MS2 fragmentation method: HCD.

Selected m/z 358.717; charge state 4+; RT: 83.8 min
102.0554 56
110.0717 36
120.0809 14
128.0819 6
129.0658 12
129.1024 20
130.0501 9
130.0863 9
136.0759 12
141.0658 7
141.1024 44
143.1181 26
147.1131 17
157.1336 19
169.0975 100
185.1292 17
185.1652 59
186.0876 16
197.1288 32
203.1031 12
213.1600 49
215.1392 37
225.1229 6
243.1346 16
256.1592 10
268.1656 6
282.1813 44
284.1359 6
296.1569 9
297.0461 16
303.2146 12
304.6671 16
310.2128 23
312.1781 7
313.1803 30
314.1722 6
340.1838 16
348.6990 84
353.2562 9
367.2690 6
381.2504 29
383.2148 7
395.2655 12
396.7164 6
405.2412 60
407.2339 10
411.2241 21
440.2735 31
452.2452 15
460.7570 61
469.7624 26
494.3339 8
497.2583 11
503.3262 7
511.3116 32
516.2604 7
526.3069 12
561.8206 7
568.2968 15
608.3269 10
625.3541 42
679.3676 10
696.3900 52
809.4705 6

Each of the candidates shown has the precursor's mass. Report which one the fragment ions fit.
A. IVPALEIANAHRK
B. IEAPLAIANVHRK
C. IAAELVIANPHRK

Option A: IVPALEIANAHRK. b and y ions matched in the spectrum: 19 for A, 7 for B and 4 for C.

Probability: 99%
Fragment assignments:
102.06	E immonium
110.07	H immonium
129.10	y1-H2O
130.09	y1-NH3
141.10	PA-CO internal
147.11	y1
157.13	AL-CO internal
169.10	PA internal
185.13	AL internal
185.17	a2
186.09	AN internal
197.13	VP internal
213.16	b2
215.14	LE-CO internal
225.12	LE-H2O internal
243.13	LE internal
256.16	y4 2+
268.17	VPA internal
282.18	PAL internal
303.21	y2
304.67	y5-NH3 2+
310.21	b3
313.18	y5 2+
314.17	ALE internal
340.18	y6-NH3 2+
348.70	y6 2+
353.26	a4
381.25	b4
405.24	y7 2+
407.23	y11 3+
411.22	PALE internal
440.27	y3
460.76	y8-H2O 2+
469.76	y8 2+
494.33	b5
511.31	y4
526.31	y9 2+
561.82	y10 2+
608.33	y5-NH3
625.35	y5
679.37	y6-NH3
696.39	y6
809.47	y7